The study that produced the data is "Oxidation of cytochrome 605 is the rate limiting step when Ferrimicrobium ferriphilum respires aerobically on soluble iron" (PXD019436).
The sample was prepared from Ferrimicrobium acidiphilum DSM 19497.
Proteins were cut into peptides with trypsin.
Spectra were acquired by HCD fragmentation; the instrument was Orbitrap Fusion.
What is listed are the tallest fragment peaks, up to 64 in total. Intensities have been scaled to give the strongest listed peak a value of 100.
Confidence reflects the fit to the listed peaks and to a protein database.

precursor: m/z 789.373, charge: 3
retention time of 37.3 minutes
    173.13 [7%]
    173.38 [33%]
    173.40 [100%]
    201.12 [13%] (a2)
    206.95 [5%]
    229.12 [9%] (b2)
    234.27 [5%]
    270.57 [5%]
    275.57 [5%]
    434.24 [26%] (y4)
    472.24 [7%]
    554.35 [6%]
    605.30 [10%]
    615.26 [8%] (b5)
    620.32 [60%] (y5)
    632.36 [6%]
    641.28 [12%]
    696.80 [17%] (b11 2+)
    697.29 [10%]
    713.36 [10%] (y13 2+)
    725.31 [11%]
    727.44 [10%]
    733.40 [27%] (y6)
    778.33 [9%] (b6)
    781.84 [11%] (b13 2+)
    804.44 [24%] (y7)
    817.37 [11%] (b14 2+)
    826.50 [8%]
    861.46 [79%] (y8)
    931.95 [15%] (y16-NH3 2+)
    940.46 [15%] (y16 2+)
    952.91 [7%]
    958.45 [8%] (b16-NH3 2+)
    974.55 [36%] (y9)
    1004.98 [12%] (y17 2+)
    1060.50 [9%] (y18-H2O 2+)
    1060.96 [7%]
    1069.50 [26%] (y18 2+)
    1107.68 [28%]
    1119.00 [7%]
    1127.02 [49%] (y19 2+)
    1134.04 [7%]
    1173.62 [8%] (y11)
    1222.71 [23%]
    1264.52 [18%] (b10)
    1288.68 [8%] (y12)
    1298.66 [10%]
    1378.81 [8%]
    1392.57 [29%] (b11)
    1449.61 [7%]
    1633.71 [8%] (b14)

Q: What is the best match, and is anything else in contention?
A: IDEEQYYHDAQLGALWTASR (prob. 0.99)

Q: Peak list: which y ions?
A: y4, y5, y6, y7, y8, y9, y11, y12, y13, y16, y17, y18 and y19.